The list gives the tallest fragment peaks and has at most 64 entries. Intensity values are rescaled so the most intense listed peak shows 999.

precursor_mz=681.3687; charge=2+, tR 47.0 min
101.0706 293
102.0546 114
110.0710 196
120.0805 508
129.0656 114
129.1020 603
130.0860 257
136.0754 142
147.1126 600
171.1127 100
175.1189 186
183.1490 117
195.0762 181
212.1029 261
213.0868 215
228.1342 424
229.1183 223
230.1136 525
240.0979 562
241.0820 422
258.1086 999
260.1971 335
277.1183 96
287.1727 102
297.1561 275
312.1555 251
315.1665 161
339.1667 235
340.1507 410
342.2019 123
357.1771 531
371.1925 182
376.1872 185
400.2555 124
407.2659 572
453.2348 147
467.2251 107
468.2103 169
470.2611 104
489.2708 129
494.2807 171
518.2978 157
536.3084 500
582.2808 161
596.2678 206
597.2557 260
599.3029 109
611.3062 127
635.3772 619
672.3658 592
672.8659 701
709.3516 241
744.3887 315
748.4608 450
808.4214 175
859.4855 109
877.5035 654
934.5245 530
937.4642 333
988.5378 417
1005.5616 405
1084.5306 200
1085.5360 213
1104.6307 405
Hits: {"QEVQEIVEFLK": "99%"}
Modified residues: none
Error: -0.7 ppm
Cleavages seen: 9 of 10
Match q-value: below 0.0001
Taxon: Prevotella intermedia
Observed mass: 1360.723 Da
Stretches of unproven order: Q1-E2
Labelled peaks: {"b2": 258.11, "prec-H2O^2+ M+1": 672.87, "y7": 877.50, "y5": 635.38, "y1-H2O": 129.10, "y1": 147.11, "prec-H2O^2+": 672.37, "y3": 407.27, "b2-H2O": 240.10, "b3": 357.18, "a2": 230.11, "imm. F": 120.08, "y4": 536.31, "y6": 748.46, "b2-NH3": 241.08, "y8-NH3": 988.54, "b3-NH3": 340.15, "y8": 1005.56, "y9": 1104.63, "y2": 260.20, "b8-H2O": 937.46, "a1": 101.07, "b5-NH3": 597.26, "y1-NH3": 130.09, "b6-H2O": 709.35, "b3-H2O": 339.17, "EV internal": 229.12, "b9-H2O M+1": 1085.54, "b5-H2O": 596.27, "b9-H2O": 1084.53, "VEF internal": 376.19, "QEI internal": 371.19, "b7-H2O": 808.42, "y8-H2O^2+": 494.28, "b4-NH3": 468.21, "y4-H2O": 518.30, "IVEF internal": 489.27, "EIV internal": 342.20, "imm. E": 102.05, "y7-H2O": 859.49, "b4-H2O": 467.23, "VQEI internal": 470.26, "EF internal": 277.12}
Further peaks fit a co-eluting peptide: IGGSIPIISTFEK, charge 2, m/z 681.39; its peaks: b2 171.11, b3 228.13, b4 315.17, y5 611.31, y8 934.52

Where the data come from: This sample is of Prevotella intermedia ATCC 25611 = DSM 20706 origin. Sample conditions: strain: ATCC 25611; medium: brain-heart infusion and tryptic soy broth with hemin, vitamin K and cysteine; time: 24 h growth. Digestion: trypsin. Mass spectrometer used: Orbitrap Fusion Lumos.